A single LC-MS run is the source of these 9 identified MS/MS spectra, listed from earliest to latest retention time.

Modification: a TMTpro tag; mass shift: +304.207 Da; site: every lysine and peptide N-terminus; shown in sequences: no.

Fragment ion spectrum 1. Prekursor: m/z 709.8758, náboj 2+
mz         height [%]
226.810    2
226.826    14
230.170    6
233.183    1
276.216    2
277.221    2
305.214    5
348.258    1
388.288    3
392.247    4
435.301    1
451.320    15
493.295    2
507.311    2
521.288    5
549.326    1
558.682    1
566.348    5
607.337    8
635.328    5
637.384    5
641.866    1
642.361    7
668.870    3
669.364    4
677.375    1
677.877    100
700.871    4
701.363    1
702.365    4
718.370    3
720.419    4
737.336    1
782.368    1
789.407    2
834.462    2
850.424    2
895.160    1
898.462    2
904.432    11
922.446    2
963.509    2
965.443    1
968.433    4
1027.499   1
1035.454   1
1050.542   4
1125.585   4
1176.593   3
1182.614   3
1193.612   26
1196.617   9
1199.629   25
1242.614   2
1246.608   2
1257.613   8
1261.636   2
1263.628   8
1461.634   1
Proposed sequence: SENM(ox)ADK - confident
Modifications: oxidation on M4 | Calculated monoisotopic mass: 1417.7368 Da | Cleavages seen: 6 of 6 | Measured neutral mass: 1417.737 Da
Annotated peaks: 305.214 = intact tag; 392.247 = b1; 451.320 = y1; 493.295 = a2; 521.288 = b2; 549.326 = y2-NH3; 566.348 = y2; 607.337 = a3; 635.328 = b3; 637.384 = y3; 677.877 = parent-CH4SO²⁺; 700.871 = parent-H2O²⁺; 701.363 = parent-NH3²⁺; 718.370 = b4-CH4SO; 720.419 = y4-CH4SO; 782.368 = b4; 789.407 = b5-CH4SO; 834.462 = y5-CH4SO; 898.462 = y5; 904.432 = b6-CH4SO; 963.509 = y6-CH4SO; 968.433 = b6; 1027.499 = y6

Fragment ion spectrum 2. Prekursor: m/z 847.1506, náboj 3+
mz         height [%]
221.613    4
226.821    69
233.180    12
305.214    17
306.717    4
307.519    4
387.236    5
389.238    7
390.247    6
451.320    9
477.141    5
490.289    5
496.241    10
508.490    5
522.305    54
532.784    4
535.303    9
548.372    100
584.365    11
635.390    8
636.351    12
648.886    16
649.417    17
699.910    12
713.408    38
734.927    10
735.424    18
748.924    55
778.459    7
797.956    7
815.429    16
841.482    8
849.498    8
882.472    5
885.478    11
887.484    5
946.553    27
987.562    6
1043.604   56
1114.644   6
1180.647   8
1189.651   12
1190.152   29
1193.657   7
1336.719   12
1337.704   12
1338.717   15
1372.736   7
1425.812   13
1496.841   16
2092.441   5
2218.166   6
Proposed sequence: TETVKEEAPPAETPK - confident
Modifications: only the fixed ones | Calculated monoisotopic mass: 2538.4363 Da | Cleavages seen: 13 of 14 | Measured neutral mass: 2538.430 Da
Annotated peaks: 305.214 = intact tag; 451.320 = y1; 496.241 = internal PPAET; 522.305 = y7²⁺; 535.303 = b2; 548.372 = y2; 584.365 = b5²⁺; 636.351 = b3; 648.886 = b6²⁺; 649.417 = y3; 713.408 = b7²⁺; 735.424 = b4; 748.924 = b8²⁺; 778.459 = y4; 841.482 = parent-NH3³⁺; 849.498 = y5; 946.553 = y6; 1043.604 = y7; 1114.644 = y8; 1372.736 = y10; 1425.812 = b7; 1496.841 = b8

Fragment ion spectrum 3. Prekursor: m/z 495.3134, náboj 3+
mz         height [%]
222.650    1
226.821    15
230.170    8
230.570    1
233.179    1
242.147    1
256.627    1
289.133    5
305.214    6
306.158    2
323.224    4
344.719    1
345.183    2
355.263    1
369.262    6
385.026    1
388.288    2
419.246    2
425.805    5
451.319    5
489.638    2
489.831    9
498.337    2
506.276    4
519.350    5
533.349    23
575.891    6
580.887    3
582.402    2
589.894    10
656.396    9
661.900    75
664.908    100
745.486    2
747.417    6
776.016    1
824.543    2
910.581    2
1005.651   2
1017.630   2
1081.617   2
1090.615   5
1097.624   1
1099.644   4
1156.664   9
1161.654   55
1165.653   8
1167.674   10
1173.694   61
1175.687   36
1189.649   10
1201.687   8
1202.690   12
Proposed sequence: KLQSIMR - fairly confident
Modifications: only the fixed ones | Calculated monoisotopic mass: 1482.9201 Da | Cleavages seen: 5 of 6 | Measured neutral mass: 1482.918 Da
Annotated peaks: 289.133 = y2-NH3; 305.214 = intact tag; 306.158 = y2; 369.262 = b1²⁺; 419.246 = y3; 425.805 = b2²⁺; 489.638 = parent-NH3³⁺; 489.831 = b3²⁺; 506.276 = y4; 533.349 = b4²⁺; 580.887 = b5-H2O²⁺; 589.894 = b5²⁺; 747.417 = y6

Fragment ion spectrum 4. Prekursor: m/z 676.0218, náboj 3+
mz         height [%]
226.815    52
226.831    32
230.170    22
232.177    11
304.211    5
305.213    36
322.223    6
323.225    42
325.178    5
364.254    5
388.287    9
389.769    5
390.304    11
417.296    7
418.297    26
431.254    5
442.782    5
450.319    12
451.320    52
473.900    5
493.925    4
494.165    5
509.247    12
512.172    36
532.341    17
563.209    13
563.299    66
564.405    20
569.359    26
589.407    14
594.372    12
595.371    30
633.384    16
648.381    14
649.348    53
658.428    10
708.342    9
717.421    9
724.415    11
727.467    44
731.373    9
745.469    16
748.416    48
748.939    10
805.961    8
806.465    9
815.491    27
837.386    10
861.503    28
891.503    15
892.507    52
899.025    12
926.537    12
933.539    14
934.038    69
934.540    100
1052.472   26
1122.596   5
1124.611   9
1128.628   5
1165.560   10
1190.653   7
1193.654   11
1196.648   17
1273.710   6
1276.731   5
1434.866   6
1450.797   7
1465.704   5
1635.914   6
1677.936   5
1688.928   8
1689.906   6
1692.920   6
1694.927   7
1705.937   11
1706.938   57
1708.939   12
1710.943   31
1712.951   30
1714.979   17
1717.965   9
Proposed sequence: SQEVLIGSAEQAGGGYR - fairly confident
Modifications: only the fixed ones | Calculated monoisotopic mass: 2025.0452 Da | Cleavages seen: 7 of 16 | Measured neutral mass: 2025.044 Da
Annotated peaks: 305.213 = intact tag; 364.254 = a1; 509.247 = y5; 649.348 = b3; 708.342 = y7; 748.416 = b4; 837.386 = y8; 861.503 = b5; 1052.472 = y11; 1165.560 = y12

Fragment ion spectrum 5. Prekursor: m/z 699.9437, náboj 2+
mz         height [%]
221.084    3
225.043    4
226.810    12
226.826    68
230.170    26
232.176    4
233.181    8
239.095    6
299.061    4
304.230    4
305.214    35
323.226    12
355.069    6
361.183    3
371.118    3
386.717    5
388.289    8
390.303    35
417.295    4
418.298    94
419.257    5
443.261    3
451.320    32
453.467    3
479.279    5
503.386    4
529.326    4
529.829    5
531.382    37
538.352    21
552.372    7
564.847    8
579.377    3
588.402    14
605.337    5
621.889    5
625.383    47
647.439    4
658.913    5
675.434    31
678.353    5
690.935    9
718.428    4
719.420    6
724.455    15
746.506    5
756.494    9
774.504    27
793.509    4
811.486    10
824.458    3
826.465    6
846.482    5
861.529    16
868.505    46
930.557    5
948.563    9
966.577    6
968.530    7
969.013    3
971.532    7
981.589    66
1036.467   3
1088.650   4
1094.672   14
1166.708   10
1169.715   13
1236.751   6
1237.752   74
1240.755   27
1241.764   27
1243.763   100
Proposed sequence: ILGSVSSK - confident
Modifications: only the fixed ones | Calculated monoisotopic mass: 1397.8739 Da | Cleavages seen: 7 of 7 | Measured neutral mass: 1397.873 Da
Annotated peaks: 305.214 = intact tag; 390.303 = a1; 418.298 = b1; 451.320 = y1; 503.386 = a2; 531.382 = b2; 538.352 = y2; 588.402 = b3; 625.383 = y3; 647.439 = a4; 675.434 = b4; 690.935 = parent-H2O²⁺; 724.455 = y4; 746.506 = a5; 756.494 = b5-H2O; 774.504 = b5; 811.486 = y5; 861.529 = b6; 868.505 = y6; 930.557 = b7-H2O; 948.563 = b7; 981.589 = y7

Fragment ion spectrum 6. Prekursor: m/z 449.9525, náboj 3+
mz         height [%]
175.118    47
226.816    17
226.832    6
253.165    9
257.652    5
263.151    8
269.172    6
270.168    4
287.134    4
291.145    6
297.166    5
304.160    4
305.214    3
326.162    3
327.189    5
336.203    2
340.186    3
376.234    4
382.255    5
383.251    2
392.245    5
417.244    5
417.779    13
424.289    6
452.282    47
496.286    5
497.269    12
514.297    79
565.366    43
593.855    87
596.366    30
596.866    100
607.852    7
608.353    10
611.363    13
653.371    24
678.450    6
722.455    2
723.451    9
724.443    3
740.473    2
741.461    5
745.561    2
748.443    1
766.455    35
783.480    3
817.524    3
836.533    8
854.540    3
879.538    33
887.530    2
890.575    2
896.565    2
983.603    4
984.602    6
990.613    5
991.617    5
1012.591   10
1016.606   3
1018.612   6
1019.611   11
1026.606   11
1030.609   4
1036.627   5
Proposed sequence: FIIRPLER - confident
Modifications: only the fixed ones | Calculated monoisotopic mass: 1346.8359 Da | Cleavages seen: 7 of 7 | Measured neutral mass: 1346.836 Da
Annotated peaks: 175.118 = y1; 257.652 = y4²⁺; 287.134 = y2-NH3; 304.160 = y2; 305.214 = intact tag; 327.189 = y5-NH3²⁺; 340.186 = internal PLE; 392.245 = y6²⁺; 417.244 = y3; 417.779 = b4²⁺; 424.289 = a1; 452.282 = b1; 496.286 = y4-H2O; 497.269 = y4-NH3; 514.297 = y4; 565.366 = b2; 653.371 = y5-NH3; 678.450 = b3; 766.455 = y6-NH3; 783.480 = y6; 817.524 = b4-NH3; 879.538 = y7-NH3; 896.565 = y7

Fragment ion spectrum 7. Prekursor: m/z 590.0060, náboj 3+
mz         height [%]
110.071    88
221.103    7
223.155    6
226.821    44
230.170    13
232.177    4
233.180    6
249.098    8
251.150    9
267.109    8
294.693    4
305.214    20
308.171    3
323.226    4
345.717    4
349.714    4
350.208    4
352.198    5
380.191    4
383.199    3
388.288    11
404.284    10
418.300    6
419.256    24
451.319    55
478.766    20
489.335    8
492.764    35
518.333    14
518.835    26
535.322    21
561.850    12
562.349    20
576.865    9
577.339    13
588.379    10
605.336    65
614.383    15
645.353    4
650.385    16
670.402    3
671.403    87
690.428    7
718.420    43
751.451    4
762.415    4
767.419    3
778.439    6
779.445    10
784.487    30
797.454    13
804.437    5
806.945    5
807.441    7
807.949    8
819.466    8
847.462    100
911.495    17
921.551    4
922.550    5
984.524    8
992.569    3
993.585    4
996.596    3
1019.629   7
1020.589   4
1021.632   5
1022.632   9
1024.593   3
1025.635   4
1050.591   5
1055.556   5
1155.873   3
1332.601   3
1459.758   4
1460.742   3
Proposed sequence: NWLEHLGYK - confident
Modifications: only the fixed ones | Calculated monoisotopic mass: 1766.9965 Da | Cleavages seen: 8 of 8 | Measured neutral mass: 1766.996 Da
Annotated peaks: 110.071 = H immonium; 223.155 = internal HL-CO; 249.098 = internal EH-H2O; 251.150 = internal HL; 267.109 = internal EH; 305.214 = intact tag; 308.171 = internal HLG; 380.191 = internal LEH; 419.256 = b1; 451.319 = y1; 492.764 = b5²⁺; 577.339 = a2; 605.336 = b2; 614.383 = y2; 671.403 = y3; 690.428 = a3; 718.420 = b3; 784.487 = y4; 819.466 = a4; 847.462 = b4; 921.551 = y5; 984.524 = b5; 1050.591 = y6

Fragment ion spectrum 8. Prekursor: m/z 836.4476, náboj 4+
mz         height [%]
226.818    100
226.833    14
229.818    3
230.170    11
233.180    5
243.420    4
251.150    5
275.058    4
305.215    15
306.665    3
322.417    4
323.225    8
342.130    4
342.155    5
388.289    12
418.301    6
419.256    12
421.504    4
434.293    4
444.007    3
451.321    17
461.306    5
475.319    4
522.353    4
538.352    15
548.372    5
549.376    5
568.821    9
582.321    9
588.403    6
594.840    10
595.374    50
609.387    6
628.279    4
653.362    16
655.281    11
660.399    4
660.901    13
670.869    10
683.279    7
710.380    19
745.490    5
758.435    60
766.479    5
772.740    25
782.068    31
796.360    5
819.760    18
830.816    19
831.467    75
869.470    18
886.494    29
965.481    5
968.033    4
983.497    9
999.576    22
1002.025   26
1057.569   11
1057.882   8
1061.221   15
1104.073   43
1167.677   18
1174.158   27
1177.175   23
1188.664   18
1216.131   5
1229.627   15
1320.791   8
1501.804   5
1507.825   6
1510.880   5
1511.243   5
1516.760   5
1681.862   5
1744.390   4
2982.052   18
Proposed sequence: NYAGWSFVKPEDFGHLQYGSK - confident
Modifications: only the fixed ones | Calculated monoisotopic mass: 3341.7655 Da | Cleavages seen: 15 of 20 | Measured neutral mass: 3341.761 Da
Annotated peaks: 251.150 = internal HL; 305.215 = intact tag; 342.130 = internal PED; 342.155 = internal FGH; 419.256 = b1; 434.293 = y1-NH3; 451.321 = y1; 538.352 = y2; 568.821 = y7²⁺; 582.321 = b2; 595.374 = y3; 653.362 = b3; 670.869 = y9²⁺; 683.279 = internal PEDFGH; 710.380 = b4; 758.435 = y4; 766.479 = internal SFVK; 782.068 = b15³⁺; 819.760 = b16³⁺; 831.467 = b9²⁺; 869.470 = y5-NH3; 886.494 = y5; 965.481 = b6-H2O; 983.497 = b6; 999.576 = y6; 1002.025 = b12²⁺; 1057.569 = y13²⁺; 1104.073 = b14²⁺; 1229.627 = b8; 1681.862 = y12

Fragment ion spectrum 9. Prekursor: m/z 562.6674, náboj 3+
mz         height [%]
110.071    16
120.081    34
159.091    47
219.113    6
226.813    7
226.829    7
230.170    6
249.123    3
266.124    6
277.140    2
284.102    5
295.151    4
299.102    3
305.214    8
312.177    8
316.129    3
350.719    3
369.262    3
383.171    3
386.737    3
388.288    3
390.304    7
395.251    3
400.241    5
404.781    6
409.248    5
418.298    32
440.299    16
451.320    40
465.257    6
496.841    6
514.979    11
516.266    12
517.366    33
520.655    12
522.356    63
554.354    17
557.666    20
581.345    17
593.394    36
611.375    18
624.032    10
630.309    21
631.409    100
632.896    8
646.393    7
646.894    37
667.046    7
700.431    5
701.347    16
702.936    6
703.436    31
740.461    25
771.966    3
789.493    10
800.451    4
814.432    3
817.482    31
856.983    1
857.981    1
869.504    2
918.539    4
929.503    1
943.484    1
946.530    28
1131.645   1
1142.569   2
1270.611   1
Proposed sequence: LVNWEFAAK - confident
Modifications: only the fixed ones | Calculated monoisotopic mass: 1684.9798 Da | Cleavages seen: 8 of 8 | Measured neutral mass: 1684.980 Da
Annotated peaks: 120.081 = F immonium; 159.091 = W immonium; 219.113 = internal FA; 305.214 = intact tag; 316.129 = internal WE; 390.304 = a1; 418.298 = b1; 451.320 = y1; 517.366 = b2; 522.356 = y2; 593.394 = y3; 631.409 = b3; 740.461 = y4; 789.493 = a4; 817.482 = b4; 869.504 = y5; 918.539 = a5; 929.503 = b5-NH3; 946.530 = b5
Probably mixed in: KAAIDNAIHQAQELANGFHR [z=5] - 312.177 = y2; 516.266 = y4; 630.309 = y5; 701.347 = y6; 814.432 = y7; 1142.569 = y10

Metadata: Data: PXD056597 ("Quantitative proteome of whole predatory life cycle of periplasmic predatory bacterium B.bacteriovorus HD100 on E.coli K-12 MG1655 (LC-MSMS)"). Sample origin: Bdellovibrio bacteriovorus HD100. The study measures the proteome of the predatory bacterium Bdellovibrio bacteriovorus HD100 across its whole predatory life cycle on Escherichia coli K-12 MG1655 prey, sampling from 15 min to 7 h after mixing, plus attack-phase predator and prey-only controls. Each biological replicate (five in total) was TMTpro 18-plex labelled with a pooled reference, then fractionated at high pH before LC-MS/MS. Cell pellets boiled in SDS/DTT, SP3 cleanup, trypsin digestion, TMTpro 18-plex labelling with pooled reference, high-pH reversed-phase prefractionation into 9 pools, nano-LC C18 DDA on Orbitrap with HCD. Experimental condition: strain: HD100 and K-12 MG1655; material: cell pellet; genotype: wild type; medium: Ca/HEPES buffer. Cleavage enzyme: trypsin. Instrument: Orbitrap Fusion Lumos.